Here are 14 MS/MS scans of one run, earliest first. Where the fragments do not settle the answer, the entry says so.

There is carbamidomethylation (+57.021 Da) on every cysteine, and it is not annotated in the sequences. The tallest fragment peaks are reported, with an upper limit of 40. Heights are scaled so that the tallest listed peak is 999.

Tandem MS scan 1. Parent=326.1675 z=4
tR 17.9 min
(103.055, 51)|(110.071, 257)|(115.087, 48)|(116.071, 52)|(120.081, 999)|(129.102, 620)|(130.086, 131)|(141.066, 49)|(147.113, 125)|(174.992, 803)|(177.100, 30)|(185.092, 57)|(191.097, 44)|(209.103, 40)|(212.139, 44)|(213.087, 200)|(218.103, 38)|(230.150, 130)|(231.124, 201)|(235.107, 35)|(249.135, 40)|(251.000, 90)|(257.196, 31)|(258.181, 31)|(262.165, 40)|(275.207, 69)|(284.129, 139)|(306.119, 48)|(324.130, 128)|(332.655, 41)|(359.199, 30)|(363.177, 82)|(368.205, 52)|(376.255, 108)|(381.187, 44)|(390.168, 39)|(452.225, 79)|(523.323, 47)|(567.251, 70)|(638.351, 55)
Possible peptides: {"DKHADPDFTKK": "confident"}
Precursor error: -0.2 ppm
Backbone bonds with an ion: 8 of 10
Neutral mass: 1300.641 Da
Ion assignments: 147.113 = y_1; 275.207 = y_2; 376.255 = y_3; 523.323 = y_4; 262.165 = y_4++; 638.351 = y_5; 368.205 = y_6++; 231.124 = y_8++++; 381.187 = b_3; 191.097 = b_3++; 452.225 = b_4; 567.251 = b_5; 284.129 = b_5++; 332.655 = b_6++; 390.168 = b_7++; 129.102 = y_1-H2O; 130.086 = y_1-NH3; 257.196 = y_2-H2O; 258.181 = y_2-NH3; 359.199 = y_6-H2O++; 363.177 = b_3-H2O; 218.103 = b_4-NH3++; 185.092 = int(DP-CO); 209.103 = int(HA); 212.139 = int(TK-H2O); 213.087 = int(DP); 230.150 = int(TK); 324.130 = int(HAD); 110.071 = imm. H; 120.081 = imm. F

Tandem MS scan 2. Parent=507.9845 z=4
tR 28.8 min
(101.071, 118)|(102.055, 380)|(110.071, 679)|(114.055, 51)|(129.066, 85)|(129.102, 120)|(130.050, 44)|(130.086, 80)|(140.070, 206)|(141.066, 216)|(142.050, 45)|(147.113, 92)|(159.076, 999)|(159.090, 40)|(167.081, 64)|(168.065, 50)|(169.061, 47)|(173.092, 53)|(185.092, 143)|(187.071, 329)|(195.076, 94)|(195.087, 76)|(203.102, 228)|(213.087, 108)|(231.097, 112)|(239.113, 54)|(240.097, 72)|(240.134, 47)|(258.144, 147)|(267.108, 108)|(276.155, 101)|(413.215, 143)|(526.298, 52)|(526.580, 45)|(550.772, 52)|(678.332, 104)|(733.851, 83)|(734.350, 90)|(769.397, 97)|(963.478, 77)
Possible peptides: {"DAETEQGPTHGHGWLHEK": "confident"}
Precursor error: +0.2 ppm
Backbone bonds with an ion: 9 of 17
Neutral mass: 2027.909 Da
Ion assignments: 147.113 = y_1; 276.155 = y_2; 413.215 = y_3; 526.298 = y_4; 769.397 = y_6; 963.478 = y_8; 550.772 = y_9++; 678.332 = y_12++; 187.071 = b_2; 129.102 = y_1-H2O; 130.086 = y_1-NH3; 258.144 = y_2-H2O; 733.851 = y_13-NH3++; 169.061 = b_2-H2O; 159.076 = a_2; 195.087 = int(HG); 203.102 = int(ET-CO); 213.087 = int(ET-H2O); 231.097 = int(ET); 239.113 = int(TH); 267.108 = int(HE); 101.071 = imm. Q; 102.055 = imm. E; 110.071 = imm. H; 159.090 = imm. W; 734.350 = y_13-NH3++ M+1

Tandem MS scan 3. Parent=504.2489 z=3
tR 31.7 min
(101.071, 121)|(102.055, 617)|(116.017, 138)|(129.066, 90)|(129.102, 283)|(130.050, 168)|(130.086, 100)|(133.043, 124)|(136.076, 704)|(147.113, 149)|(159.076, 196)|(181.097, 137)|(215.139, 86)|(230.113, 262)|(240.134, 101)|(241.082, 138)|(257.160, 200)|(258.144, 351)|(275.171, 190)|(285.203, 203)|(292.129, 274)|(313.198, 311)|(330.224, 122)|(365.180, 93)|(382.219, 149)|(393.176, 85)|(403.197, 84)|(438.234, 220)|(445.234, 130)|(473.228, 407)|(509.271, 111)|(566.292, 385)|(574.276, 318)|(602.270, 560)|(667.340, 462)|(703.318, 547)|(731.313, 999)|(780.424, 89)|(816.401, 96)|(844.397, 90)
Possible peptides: {"RGVCEEITGAYQK": "confident"}
Precursor error: +0.2 ppm
Backbone bonds with an ion: 10 of 12
Neutral mass: 1509.725 Da
Ion assignments: 147.113 = y_1; 275.171 = y_2; 438.234 = y_3; 509.271 = y_4; 566.292 = y_5; 667.340 = y_6; 780.424 = y_7; 313.198 = b_3; 473.228 = b_4; 602.270 = b_5; 731.313 = b_6; 844.397 = b_7; 129.102 = y_1-H2O; 130.086 = y_1-NH3; 257.160 = y_2-H2O; 258.144 = y_2-NH3; 285.203 = a_3; 445.234 = a_4; 574.276 = a_5; 703.318 = a_6; 816.401 = a_7; 129.066 = int(GA); 159.076 = int(TG); 215.139 = int(IT); 230.113 = int(TGA); 292.129 = int(YQ); 393.176 = int(TGAY); 101.071 = imm. Q; 102.055 = imm. E; 133.043 = imm. C(cam); 136.076 = imm. Y

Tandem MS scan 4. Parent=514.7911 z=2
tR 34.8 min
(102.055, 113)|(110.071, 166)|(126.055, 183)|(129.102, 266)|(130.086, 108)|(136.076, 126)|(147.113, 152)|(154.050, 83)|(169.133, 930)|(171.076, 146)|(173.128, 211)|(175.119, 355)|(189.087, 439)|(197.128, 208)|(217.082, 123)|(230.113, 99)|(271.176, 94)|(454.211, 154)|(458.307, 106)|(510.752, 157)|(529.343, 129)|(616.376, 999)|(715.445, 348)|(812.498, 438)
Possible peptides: {"SEPVSAAVLR": "confident"}
Precursor error: +1.4 ppm
Backbone bonds with an ion: 6 of 9
Neutral mass: 1027.568 Da
Ion assignments: 175.119 = y_1; 458.307 = y_4; 529.343 = y_5; 616.376 = y_6; 715.445 = y_7; 812.498 = y_8; 217.082 = b_2; 271.176 = y_2-NH3; 189.087 = a_2; 169.133 = int(PV-CO); 197.128 = int(PV); 230.113 = int(SAA); 102.055 = imm. E

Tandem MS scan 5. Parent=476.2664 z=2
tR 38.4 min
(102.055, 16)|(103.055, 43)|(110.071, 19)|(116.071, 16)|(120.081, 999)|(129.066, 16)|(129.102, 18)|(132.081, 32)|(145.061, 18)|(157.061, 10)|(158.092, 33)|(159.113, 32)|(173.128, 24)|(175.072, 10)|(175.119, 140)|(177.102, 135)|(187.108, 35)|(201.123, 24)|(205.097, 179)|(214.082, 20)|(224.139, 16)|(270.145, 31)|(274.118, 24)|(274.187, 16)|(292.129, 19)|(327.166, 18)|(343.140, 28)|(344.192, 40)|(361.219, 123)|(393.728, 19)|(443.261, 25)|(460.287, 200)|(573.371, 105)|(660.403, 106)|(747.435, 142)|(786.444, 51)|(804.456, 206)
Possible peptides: {"FGSSLVSVR": "confident"}
Precursor error: -0.3 ppm
Backbone bonds with an ion: 8 of 8
Neutral mass: 950.518 Da
Ion assignments: 175.119 = y_1; 274.187 = y_2; 361.219 = y_3; 460.287 = y_4; 573.371 = y_5; 660.403 = y_6; 747.435 = y_7; 804.456 = y_8; 205.097 = b_2; 292.129 = b_3; 158.092 = y_1-NH3; 344.192 = y_3-NH3; 443.261 = y_4-NH3; 786.444 = y_8-H2O; 393.728 = y_8-H2O++; 274.118 = b_3-H2O; 177.102 = a_2; 145.061 = int(GS); 157.061 = int(SS-H2O); 159.113 = int(VS-CO); 173.128 = int(SL-CO); 175.072 = int(SS); 187.108 = int(VS); 201.123 = int(SL); 120.081 = imm. F

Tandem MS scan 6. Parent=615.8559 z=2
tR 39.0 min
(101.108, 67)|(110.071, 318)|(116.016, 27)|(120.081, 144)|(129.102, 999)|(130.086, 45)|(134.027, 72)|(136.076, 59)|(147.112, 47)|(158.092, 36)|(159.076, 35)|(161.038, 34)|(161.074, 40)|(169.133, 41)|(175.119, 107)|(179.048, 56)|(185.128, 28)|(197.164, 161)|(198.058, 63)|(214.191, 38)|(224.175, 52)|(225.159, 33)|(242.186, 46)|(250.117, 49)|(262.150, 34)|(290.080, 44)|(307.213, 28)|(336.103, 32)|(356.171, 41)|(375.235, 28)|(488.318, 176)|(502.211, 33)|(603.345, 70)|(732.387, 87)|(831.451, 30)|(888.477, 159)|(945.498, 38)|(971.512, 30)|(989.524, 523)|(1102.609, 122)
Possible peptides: {"KITGVEDIISR": "confident"}
Precursor error: -0.6 ppm
Backbone bonds with an ion: 10 of 10
Neutral mass: 1229.697 Da
Ion assignments: 175.119 = y_1; 262.150 = y_2; 375.235 = y_3; 488.318 = y_4; 603.345 = y_5; 732.387 = y_6; 831.451 = y_7; 888.477 = y_8; 989.524 = y_9; 1102.609 = y_10; 242.186 = b_2; 158.092 = y_1-NH3; 971.512 = y_9-H2O; 224.175 = b_2-H2O; 225.159 = b_2-NH3; 101.108 = a_1; 214.191 = a_2; 159.076 = int(TG)

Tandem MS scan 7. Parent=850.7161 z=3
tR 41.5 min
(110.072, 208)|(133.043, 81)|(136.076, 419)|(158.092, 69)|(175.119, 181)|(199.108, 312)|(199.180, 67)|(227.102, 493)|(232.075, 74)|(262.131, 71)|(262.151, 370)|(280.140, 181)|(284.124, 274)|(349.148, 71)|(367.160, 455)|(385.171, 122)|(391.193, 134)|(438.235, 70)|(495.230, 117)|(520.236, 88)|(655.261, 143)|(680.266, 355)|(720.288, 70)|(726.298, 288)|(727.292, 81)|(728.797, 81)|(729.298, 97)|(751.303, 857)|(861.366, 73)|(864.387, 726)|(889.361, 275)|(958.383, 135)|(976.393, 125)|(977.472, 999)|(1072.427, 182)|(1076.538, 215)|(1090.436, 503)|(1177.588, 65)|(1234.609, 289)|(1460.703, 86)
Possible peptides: {"AAHSQCAYSNPEGTVLLACEESR": "confident"}
Precursor error: -0.4 ppm
Backbone bonds with an ion: 18 of 22
Neutral mass: 2549.126 Da
Ion assignments: 175.119 = y_1; 262.151 = y_2; 391.193 = y_3; 520.236 = y_4; 680.266 = y_5; 751.303 = y_6; 864.387 = y_7; 977.472 = y_8; 1076.538 = y_9; 1177.588 = y_10; 1234.609 = y_11; 1460.703 = y_13; 280.140 = b_3; 495.230 = b_5; 655.261 = b_6; 726.298 = b_7; 889.361 = b_8; 976.393 = b_9; 1090.436 = b_10; 158.092 = y_1-NH3; 262.131 = b_3-H2O; 958.383 = b_9-H2O; 1072.427 = b_10-H2O; 728.797 = b_14-H2O++; 861.366 = a_8; 199.108 = int(PE-CO); 227.102 = int(PE); 232.075 = int(CA); 284.124 = int(PEG); 385.171 = int(PEGT); 110.072 = imm. H; 133.043 = imm. C(cam); 136.076 = imm. Y; 729.298 = b_14-H2O++ M+1

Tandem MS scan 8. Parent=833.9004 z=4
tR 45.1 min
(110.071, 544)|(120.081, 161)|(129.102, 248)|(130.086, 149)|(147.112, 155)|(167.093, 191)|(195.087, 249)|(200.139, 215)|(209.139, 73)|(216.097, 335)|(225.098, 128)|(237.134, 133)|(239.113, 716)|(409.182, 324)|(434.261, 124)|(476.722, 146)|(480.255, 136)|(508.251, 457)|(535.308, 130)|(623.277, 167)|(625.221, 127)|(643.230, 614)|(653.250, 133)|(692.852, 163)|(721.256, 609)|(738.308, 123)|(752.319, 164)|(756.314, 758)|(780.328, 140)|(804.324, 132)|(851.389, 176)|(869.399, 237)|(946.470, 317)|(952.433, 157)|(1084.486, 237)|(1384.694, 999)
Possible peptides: {"THSDSDILTNIEDPSSHVPEFSSSSKTSTVK": "probable"}
Precursor error: +1.0 ppm
Backbone bonds with an ion: 10 of 30
Neutral mass: 3331.572 Da
Ion assignments: 147.112 = y_1; 434.261 = y_4; 535.308 = y_5; 1384.694 = y_13; 692.852 = y_13++; 946.470 = y_18++; 239.113 = b_2; 643.230 = b_6; 756.314 = b_7; 869.399 = b_8; 1084.486 = b_10; 129.102 = y_1-H2O; 130.086 = y_1-NH3; 625.221 = b_6-H2O; 738.308 = b_7-H2O; 851.389 = b_8-H2O; 952.433 = b_9-H2O; 476.722 = b_9-H2O++; 209.139 = int(HV-CO); 216.097 = int(TN); 225.098 = int(HS); 237.134 = int(HV); 409.182 = int(PSSH); 508.251 = int(PSSHV); 110.071 = imm. H; 120.081 = imm. F

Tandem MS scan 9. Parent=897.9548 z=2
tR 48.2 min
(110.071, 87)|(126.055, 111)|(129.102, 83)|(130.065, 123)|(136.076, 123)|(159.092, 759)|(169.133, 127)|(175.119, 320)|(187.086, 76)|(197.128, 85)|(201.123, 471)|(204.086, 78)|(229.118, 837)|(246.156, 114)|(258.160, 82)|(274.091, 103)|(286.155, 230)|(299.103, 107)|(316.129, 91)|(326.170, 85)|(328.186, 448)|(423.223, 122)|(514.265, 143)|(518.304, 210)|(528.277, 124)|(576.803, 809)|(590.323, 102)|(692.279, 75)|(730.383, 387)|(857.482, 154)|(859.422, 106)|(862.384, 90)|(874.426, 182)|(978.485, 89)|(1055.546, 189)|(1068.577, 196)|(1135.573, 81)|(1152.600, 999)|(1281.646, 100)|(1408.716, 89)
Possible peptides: {"DIVWEPPVEPDNTKR": "confident"}
Precursor error: +0.1 ppm
Backbone bonds with an ion: 9 of 14
Neutral mass: 1793.895 Da
Ion assignments: 175.119 = y_1; 518.304 = y_4; 730.383 = y_6; 859.422 = y_7; 1055.546 = y_9; 528.277 = y_9++; 1152.600 = y_10; 576.803 = y_10++; 1281.646 = y_11; 229.118 = b_2; 328.186 = b_3; 514.265 = b_4; 1135.573 = y_10-NH3; 201.123 = a_2; 169.133 = int(PV-CO); 197.128 = int(PV); 258.160 = int(VW-CO); 286.155 = int(VW); 316.129 = int(WE); 326.170 = int(PVE); 423.223 = int(EPPV); 159.092 = imm. W

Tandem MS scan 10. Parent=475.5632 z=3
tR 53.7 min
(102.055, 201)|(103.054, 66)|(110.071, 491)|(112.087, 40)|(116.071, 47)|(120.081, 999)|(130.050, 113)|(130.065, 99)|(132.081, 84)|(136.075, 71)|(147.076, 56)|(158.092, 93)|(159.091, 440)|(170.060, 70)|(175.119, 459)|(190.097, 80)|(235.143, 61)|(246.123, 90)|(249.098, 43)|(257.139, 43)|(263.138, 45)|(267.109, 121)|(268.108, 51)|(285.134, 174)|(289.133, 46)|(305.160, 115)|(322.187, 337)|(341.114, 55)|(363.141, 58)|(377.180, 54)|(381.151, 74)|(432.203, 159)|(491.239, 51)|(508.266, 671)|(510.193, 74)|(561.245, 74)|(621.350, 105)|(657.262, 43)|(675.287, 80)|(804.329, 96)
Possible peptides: {"FFHENELWFR": "probable", "FHFENELWFR": "unlikely"}
Two adjacent residues could be the other way round.
Precursor error: +0.3 ppm
Backbone bonds with an ion: 7 of 9
Neutral mass: 1423.668 Da
Ion assignments, assuming the first: 175.119 = y_1; 322.187 = y_2; 508.266 = y_3; 621.350 = y_4; 432.203 = b_3; 561.245 = b_4; 675.287 = b_5; 804.329 = b_6; 158.092 = y_1-NH3; 305.160 = y_2-NH3; 491.239 = y_3-NH3; 246.123 = y_3-NH3++; 249.098 = int(HE-H2O); 257.139 = int(FH-CO); 267.109 = int(HE); 285.134 = int(FH); 363.141 = int(HEN-H2O); 381.151 = int(HEN); 510.193 = int(HENE); 102.055 = imm. E; 110.071 = imm. H; 112.087 = imm. R-NH3; 120.081 = imm. F; 159.091 = imm. W

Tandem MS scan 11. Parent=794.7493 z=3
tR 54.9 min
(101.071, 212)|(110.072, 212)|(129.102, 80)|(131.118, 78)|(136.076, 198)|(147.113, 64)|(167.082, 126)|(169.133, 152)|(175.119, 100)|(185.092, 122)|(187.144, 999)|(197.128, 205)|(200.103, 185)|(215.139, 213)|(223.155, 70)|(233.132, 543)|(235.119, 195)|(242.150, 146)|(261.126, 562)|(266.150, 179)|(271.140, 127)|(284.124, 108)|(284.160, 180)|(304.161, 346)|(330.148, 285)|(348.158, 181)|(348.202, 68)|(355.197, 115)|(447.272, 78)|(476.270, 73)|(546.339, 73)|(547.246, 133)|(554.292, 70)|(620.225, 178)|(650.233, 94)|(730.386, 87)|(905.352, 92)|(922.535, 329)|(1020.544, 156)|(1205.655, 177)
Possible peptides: {"M[Oxidation]LSLPSVAAQYPADPHLVVTEK": "probable"}
Precursor error: -1.7 ppm
Backbone bonds with an ion: 6 of 21
Neutral mass: 2381.226 Da
Ion assignments: 147.113 = y_1; 476.270 = y_4; 922.535 = y_8; 1205.655 = y_11; 261.126 = b_2; 348.158 = b_3; 129.102 = y_1-H2O; 1020.544 = y_9-NH3; 197.128 = b_2-CH4SO; 284.160 = b_3-CH4SO; 330.148 = b_3-H2O; 233.132 = a_2; 242.150 = int(VAA); 271.140 = int(AAQ); 284.124 = int(PAD); 348.202 = int(PHL); 355.197 = int(PSVA); 447.272 = int(PHLV); 546.339 = int(PHLVV); 554.292 = int(PSVAAQ); 101.071 = imm. Q; 110.072 = imm. H; 136.076 = imm. Y

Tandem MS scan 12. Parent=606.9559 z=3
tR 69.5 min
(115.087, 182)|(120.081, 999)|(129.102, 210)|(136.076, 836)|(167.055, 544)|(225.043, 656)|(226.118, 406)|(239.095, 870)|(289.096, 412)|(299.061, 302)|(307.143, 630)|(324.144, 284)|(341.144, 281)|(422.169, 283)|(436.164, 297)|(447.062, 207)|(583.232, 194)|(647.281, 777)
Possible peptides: {"CQFFIYSLLPQDCK": "probable"}
Precursor error: -1.2 ppm
Backbone bonds with an ion: 6 of 13
Neutral mass: 1817.846 Da
Ion assignments: 307.143 = y_2; 422.169 = y_3; 647.281 = y_5; 324.144 = y_5++; 289.096 = b_2; 436.164 = b_3; 583.232 = b_4; 129.102 = y_1-H2O; 226.118 = int(PQ); 341.144 = int(PQD); 120.081 = imm. F; 136.076 = imm. Y

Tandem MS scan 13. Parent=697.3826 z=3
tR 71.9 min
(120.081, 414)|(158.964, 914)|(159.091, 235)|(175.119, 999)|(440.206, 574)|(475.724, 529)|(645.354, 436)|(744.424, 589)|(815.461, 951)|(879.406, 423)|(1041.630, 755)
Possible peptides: {"AHGGTNINNAVLLAVELLDR": "probable"}
Precursor error: -1.0 ppm
Backbone bonds with an ion: 7 of 19
Neutral mass: 2089.126 Da
Ion assignments: 175.119 = y_1; 645.354 = y_5; 744.424 = y_6; 815.461 = y_7; 1041.630 = y_9; 879.406 = b_9; 440.206 = b_9++; 475.724 = b_10++

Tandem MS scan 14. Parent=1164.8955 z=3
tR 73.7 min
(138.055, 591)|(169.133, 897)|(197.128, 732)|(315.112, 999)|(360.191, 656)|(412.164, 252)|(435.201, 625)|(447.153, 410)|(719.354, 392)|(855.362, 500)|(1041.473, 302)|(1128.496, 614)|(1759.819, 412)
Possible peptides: {"CGPPPPIDNGDITSLSLPVYASLSSVEYQCQK": "possible"}
Neutral mass: 3491.665 Da
Ion assignments: 435.201 = y_3; 855.362 = y_6; 1041.473 = y_8; 1128.496 = y_9; 315.112 = b_3; 412.164 = b_4; 719.354 = b_7; 169.133 = int(PV-CO); 197.128 = int(PV); 360.191 = int(PVY)

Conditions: The sample material stems from Mus musculus. Citrated plasma diluted, heparin affinity chromatography, 2 M NaCl eluate adsorbed on StrataClean beads, on-bead trypsin digestion, yeast enolase spike; nanoLC C18 2 h gradient, Q Exactive top10 data-dependent acquisition, Top3 label-free quantification. Enzymatic digestion was performed using trypsin. Measured on Q Exactive.